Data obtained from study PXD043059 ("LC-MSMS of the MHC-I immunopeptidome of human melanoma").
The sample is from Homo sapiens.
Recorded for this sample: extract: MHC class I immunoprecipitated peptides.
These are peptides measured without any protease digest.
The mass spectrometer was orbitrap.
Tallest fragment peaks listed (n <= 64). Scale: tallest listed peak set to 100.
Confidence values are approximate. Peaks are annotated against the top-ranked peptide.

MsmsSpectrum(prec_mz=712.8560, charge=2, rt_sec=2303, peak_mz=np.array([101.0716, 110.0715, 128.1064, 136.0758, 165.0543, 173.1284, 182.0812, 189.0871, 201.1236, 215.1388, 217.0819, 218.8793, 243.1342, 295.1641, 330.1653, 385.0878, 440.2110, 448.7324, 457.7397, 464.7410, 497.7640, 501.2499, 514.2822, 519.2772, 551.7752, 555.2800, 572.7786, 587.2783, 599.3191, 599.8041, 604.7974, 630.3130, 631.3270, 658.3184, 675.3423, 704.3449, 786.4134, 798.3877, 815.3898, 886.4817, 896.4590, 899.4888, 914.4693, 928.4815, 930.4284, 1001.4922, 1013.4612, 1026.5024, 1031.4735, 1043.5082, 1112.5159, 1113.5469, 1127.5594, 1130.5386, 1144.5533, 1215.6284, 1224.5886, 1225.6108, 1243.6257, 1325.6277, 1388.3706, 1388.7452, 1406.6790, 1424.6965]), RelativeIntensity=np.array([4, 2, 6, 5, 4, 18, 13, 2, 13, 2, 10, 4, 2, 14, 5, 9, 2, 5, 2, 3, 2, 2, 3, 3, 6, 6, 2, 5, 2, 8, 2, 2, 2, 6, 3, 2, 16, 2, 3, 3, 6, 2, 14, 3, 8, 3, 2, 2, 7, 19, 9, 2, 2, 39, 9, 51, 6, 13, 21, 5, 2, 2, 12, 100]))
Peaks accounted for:
mz,ion
182.0812,y1
295.1641,y2
497.7640,y8++
555.2800,y9++
1224.5886,y10
1325.6277,y11
201.1236,b2
587.2783,b5
658.3184,b6
786.4134,b7
914.4693,b8
457.7397,b8++
1001.4922,b9
501.2499,b9++
1130.5386,b10
1243.6257,b11
896.4590,b8-H2O
448.7324,b8-H2O++
1112.5159,b10-H2O
1225.6108,b11-H2O
173.1284,a2
1215.6284,a11
704.3449,precursor-NH3++
1424.6965,precursor
189.0871,internal-TD-CO
215.1388,internal-EL-CO
217.0819,internal-TD
243.1342,internal-EL
330.1653,internal-SEL
101.0716,Q immonium
136.0758,Y immonium
Match: VTDDRAKQSELY
Estimated probability: 99%
Error: +2.2 ppm
Intensity explained: 74%
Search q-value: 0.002
Protein: Ubiquitin carboxyl-terminal hydrolase 54 (USP54, Q70EL1)
Residues: 280-291
Taxon: Homo sapiens